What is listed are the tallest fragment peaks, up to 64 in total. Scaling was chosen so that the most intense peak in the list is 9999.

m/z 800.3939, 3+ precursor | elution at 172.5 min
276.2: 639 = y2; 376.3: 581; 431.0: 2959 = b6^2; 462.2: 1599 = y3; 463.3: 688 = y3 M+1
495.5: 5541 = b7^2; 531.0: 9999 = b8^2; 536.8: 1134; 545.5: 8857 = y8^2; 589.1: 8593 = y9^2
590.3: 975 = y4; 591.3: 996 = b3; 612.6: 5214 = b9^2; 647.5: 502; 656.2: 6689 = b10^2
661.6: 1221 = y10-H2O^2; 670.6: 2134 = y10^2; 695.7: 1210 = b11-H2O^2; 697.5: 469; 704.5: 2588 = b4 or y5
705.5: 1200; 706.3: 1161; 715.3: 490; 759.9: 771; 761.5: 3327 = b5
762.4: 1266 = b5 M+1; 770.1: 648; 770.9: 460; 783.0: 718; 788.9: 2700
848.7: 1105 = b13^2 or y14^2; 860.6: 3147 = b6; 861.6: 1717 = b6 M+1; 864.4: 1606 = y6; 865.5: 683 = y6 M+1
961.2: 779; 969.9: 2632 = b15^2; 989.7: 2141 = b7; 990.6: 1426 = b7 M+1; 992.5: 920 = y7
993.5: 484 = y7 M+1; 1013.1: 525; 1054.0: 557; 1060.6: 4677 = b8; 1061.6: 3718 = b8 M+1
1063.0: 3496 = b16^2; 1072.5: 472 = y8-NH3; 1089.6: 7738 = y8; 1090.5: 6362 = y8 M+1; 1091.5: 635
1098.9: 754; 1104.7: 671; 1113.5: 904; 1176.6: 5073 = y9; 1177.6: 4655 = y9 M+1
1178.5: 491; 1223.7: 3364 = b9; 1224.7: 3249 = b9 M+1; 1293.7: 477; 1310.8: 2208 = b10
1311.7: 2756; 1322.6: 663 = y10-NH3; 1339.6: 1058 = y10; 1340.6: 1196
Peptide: (tmt)-FDVLGVEAYSPQC(cam)NQWTR
Certainty: 99%
Modifications: a TMT 6/10/11-plex tag on the N-terminus and carbamidomethylation on C13
Elemental formula: C104[13C]4H160N27[15N]O32S
Precursor mass error: +0.8 ppm
Matched intensity: 86%
Bonds covered: 12 of 17
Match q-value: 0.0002
Protein's organism: Homo sapiens
Measured neutral mass: 2398.160 Da
Order not fixed by the main ion series: F1-V3, L4-G5, C13-N14, T17-R18

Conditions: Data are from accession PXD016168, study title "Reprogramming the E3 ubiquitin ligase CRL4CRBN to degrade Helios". The biological source of the sample is Homo sapiens. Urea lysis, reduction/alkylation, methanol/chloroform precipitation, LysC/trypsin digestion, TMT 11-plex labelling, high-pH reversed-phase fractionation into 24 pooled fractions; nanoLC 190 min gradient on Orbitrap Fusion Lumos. Sample conditions: run type: fraction series; strain: Jurkat; material: cells; health: T-cell acute lymphoblastic leukemia cell line; time: 4 hours; tmt channels: vehicle (DMSO) x3, ALV1 1 µM, ALV2 1 µM; fraction: 9. Digest: trypsin. The instrument was Orbitrap Fusion Lumos, and the fragmentation method was CID. MS2 resolution: low (0.5 m/z tolerance).